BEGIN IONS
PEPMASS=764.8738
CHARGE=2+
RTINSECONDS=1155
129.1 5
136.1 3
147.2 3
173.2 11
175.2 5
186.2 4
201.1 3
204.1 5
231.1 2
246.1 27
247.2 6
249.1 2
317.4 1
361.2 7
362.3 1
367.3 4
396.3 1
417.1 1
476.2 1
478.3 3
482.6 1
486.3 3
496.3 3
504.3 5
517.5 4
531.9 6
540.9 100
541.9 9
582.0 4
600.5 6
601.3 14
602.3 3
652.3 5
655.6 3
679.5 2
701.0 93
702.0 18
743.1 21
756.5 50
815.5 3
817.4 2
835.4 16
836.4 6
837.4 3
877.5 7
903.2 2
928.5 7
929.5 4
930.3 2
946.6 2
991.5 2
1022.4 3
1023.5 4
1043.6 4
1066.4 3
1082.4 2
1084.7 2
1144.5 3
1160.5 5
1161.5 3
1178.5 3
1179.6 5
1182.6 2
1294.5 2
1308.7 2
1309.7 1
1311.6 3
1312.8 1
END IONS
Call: TVERDFEREYGK
Match probability: 0.99
Mods: none
Theoretical neutral mass: 1527.7318 Da
Bonds covered: 9 of 11
Protein match: Bridging integrator 3 (BIN3, Q9NQY0)
Location: 19-30
Protein's organism: Homo sapiens
Measured neutral mass: 1527.733 Da
Assignments: y1 = 147.2, y2 = 204.1, y3 = 367.3, y4 = 496.3, y5 = 652.3, y7 = 928.5, y8 = 1043.6, y9 2+ = 600.5, b2 = 201.1, b4 = 486.3, b5 = 601.3, b7 = 877.5, y1-H2O = 129.1, y2-H2O = 186.2, y4-H2O = 478.3, y10-NH3 = 1311.6, b9-H2O = 1144.5, a2 = 173.2, imm(Y) = 136.1, b5 isotope = 602.3, y7 isotope = 929.5

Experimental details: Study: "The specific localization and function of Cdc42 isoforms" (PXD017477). The sample material stems from Homo sapiens. Sample conditions: strain: HEK; material: cell lysate; extract: GFP-Trap immunoprecipitation, on-bead trypsin/LysC digest; time: 2 days after transfection. The protease here was trypsin. Peptides were fragmented with HCD and the spectra were recorded on Orbitrap Fusion. The fragment scans are low resolution (about ±0.5 m/z).